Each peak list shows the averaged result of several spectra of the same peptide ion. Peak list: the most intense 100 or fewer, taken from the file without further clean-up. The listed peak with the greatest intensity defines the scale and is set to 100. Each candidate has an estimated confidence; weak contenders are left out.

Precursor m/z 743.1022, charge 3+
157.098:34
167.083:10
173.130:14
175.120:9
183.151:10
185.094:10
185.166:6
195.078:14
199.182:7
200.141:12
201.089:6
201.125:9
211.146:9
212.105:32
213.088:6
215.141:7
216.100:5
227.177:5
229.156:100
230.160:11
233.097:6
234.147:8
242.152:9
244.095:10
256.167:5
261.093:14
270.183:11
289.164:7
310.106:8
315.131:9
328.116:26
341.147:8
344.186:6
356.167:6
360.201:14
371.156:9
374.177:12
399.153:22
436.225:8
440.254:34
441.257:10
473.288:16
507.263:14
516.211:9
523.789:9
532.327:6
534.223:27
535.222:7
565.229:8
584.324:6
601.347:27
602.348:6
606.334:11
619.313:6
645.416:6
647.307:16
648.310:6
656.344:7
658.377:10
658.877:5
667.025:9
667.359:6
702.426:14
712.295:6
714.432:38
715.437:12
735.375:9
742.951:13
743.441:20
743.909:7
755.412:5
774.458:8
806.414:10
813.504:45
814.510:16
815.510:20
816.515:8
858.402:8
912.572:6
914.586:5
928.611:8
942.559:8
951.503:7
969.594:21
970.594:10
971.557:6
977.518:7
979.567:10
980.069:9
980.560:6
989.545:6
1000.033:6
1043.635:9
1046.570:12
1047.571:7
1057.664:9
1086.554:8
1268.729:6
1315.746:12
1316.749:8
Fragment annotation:
b1 157.098
y1 175.120
int GVV 256.167
b2 270.183
y2 289.164
y3 360.201
y4 473.288
int PLIHA 532.327
y5-NH3 584.324
y5 601.347
y5 13C 602.348
int PLIHAL 645.416
b12^2+ 658.377
b12^2+ 13C 658.877
y6 714.432
y6 13C 715.437
y7 813.504
y7 13C 814.510
y8 912.572
b8 914.586
y9 969.594
y9 13C 970.594
y18^2+ 979.567
y18^2+ 13C 980.069
y18^2+ 13C2 980.560
b9 1043.635
b12 1315.746
b12 13C 1316.749
Peptide: [Carbamyl]-LLPLIHALESQGVVIQLANR
P(correct): 99%
Competing matches: none
Modifications: carbamylation on the N-terminus | Formula: C100H171N29O28 | Monoisotopic mass: 2226.2848 Da | Backbone bonds with an ion: 13 of 19 | Species: Escherichia coli | Stretches of unproven order: P3-L8, S10-Q11

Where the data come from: The sample was obtained from Escherichia coli. Fragmentation: HCD.